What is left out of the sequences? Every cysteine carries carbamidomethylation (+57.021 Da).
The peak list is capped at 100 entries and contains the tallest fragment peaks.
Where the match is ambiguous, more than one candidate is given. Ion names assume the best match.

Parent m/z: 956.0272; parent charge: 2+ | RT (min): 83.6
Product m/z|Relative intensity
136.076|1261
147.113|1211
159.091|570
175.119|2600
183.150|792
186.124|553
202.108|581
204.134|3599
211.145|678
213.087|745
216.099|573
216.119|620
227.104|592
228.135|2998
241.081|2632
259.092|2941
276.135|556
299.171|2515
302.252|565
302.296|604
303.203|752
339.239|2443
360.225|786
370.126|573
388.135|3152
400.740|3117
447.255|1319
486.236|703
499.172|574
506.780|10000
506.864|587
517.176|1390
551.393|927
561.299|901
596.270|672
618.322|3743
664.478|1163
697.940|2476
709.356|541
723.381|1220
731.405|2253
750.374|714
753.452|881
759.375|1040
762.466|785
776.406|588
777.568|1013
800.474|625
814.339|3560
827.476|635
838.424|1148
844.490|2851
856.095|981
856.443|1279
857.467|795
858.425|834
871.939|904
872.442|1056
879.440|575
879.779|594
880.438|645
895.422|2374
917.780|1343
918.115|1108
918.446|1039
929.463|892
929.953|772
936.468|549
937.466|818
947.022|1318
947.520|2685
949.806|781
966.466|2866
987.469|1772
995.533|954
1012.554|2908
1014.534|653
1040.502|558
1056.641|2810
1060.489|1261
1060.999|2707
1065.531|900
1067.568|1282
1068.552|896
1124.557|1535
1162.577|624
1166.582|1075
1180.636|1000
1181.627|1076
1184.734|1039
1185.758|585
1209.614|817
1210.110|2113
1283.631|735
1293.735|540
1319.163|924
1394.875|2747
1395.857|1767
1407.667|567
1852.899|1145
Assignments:
| m/z | ion |
|---|---|
| 147.113 | y1 |
| 204.134 | y2 |
| 303.203 | y3 |
| 360.225 | y4 |
| 447.255 | y5 |
| 561.299 | y6 |
| 618.322 | y7 |
| 731.405 | y8 |
| 844.490 | y9 |
| 1056.641 | y11 |
| 1184.734 | y12 |
| 1394.875 | y14 |
| 697.940 | y14²⁺ |
| 762.466 | y15²⁺ |
| 259.092 | b2 |
| 388.135 | b3 |
| 517.176 | b4 |
| 1067.568 | b9 |
| 1180.636 | b10 |
| 1293.735 | b11 |
| 776.406 | b14²⁺ |
| 186.124 | y2-H2O |
| 753.452 | y15-H2O²⁺ |
| 241.081 | b2-H2O |
| 370.126 | b3-H2O |
| 499.172 | b4-H2O |
| 936.468 | b8-H2O |
| 947.022 | p-H2O²⁺ |
| 947.520 | p-NH3²⁺ |
| 339.239 | int. PLK |
| 551.393 | int. PLKVI |
| 664.478 | int. PLKVIL |
Sequence: [Acetyl]-SEEEPLKVILLGNSGVGK
Estimated confidence: secure
Elemental formula: C84H143N21O29
Calculated monoisotopic mass: 1910.0361 Da
Precursor mass error: +2.0 ppm
Protein: Rab11D, RAB family GTPase (Rab11D, D8LCK0)
Location: 2-19
Order not fixed by the main ion series: S1-E2, P5-L6, V8-I9

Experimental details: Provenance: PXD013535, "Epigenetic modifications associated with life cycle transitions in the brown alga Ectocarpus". Organism of origin: Ectocarpus siliculosus. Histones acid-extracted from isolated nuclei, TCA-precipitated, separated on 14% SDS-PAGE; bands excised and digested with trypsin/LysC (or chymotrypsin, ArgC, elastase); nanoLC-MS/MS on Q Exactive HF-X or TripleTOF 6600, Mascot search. Experimental condition: strain: Ec32; material: histones from isolated nuclei; extract: acid-extracted histones, SDS-PAGE gel band, protease digest. The digesting enzyme was trypsin. Spectra were acquired by HCD fragmentation; the instrument was Q Exactive HF-X.